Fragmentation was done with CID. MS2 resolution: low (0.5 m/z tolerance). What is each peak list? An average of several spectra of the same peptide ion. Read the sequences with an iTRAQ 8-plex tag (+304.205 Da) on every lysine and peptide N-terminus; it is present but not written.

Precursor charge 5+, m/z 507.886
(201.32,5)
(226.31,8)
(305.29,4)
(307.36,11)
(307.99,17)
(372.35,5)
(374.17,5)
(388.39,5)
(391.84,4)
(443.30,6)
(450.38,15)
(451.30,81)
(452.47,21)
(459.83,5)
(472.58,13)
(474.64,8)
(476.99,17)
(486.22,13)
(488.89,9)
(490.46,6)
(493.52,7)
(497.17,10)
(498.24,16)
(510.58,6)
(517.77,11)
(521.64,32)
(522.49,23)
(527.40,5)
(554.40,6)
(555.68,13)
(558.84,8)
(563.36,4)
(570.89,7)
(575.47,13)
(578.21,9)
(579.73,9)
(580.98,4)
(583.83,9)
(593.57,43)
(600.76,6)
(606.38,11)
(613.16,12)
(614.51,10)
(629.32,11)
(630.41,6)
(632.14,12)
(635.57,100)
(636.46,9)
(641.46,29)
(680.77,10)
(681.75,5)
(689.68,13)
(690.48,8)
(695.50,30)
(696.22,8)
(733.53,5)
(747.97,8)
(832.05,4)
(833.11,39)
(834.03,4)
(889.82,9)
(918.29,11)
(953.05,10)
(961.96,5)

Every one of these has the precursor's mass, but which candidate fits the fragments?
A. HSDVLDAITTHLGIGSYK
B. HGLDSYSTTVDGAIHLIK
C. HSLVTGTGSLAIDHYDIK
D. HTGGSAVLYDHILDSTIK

HSDVLDAITTHLGIGSYK, listed as A.

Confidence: 95%
Fragment assignments:
y1 451.30
y1++ 226.31
y2 614.51
y2++ 307.99
b4++ 372.35
b6++ 486.22
b9++ 629.32
b13++ 833.11
b14++ 889.82
b14+++ 593.57
b15++ 918.29
b16+++ 641.46
b7++ or y7++ 521.64
y1 13C 452.47